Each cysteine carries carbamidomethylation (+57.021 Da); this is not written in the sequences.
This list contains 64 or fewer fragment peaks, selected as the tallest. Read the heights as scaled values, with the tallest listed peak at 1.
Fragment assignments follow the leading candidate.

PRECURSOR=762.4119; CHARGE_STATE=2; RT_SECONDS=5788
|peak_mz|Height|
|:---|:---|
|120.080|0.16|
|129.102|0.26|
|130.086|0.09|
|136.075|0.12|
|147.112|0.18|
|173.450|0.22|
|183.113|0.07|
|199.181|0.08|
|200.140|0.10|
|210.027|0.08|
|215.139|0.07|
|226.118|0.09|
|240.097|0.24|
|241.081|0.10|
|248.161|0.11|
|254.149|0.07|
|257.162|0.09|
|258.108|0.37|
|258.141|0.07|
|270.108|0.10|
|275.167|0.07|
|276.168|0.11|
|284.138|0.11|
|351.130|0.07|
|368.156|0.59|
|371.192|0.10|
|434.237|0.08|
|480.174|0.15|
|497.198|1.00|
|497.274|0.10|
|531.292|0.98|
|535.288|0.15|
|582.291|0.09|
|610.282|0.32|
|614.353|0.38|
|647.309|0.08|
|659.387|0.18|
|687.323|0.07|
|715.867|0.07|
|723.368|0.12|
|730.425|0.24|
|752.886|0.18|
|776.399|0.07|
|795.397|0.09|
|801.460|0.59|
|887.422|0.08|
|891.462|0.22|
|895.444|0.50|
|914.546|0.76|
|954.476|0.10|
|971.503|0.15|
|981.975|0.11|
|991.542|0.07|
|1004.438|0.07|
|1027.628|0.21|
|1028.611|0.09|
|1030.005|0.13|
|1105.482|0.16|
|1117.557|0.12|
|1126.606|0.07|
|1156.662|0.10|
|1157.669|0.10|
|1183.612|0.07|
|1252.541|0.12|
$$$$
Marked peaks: y1-18 = 129.102; y1-17 = 130.086; y1 = 147.112; int(AK) = 200.140; b2 = 240.097; y2 = 248.161; int(QE) = 258.108; int(PW) = 284.138; b3-17 = 351.130; b3 = 368.156; int(QEI) = 371.192; y3 = 434.237; b4-17 = 480.174; b4 = 497.198; b9^2+ = 497.274; y4 = 531.292; a5 = 582.291; b5 = 610.282; y5 = 659.387; b6 = 723.368; y6 = 730.425; b7-18 = 776.399; y7 = 801.460; y8 = 914.546; y9 = 1027.628; y10 = 1156.662; y10 isotope = 1157.669
Top hit: [Gln->pyro-Glu]-QQQEILAAKPWTK
Confidence: 99%
Mods: cyclisation to pyroglutamate on the N-terminus; Formula: C70H110N18O20; Matched intensity: 62%; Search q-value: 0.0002; Species: Homo sapiens; Measured neutral mass: 1522.809 Da; Residues the ladder does not order: Q1-Q2

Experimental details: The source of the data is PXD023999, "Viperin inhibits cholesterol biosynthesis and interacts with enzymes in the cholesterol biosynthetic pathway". The origin of the sample is Homo sapiens. Sample conditions: strain: HEK293T; material: cells; genotype: 3x-FLAG empty vector; treatment: anti-FLAG pull-down; extract: anti-FLAG immunoprecipitation. Digest: trypsin. The peptide ions were fragmented by HCD; the mass spectrometer was Orbitrap Fusion.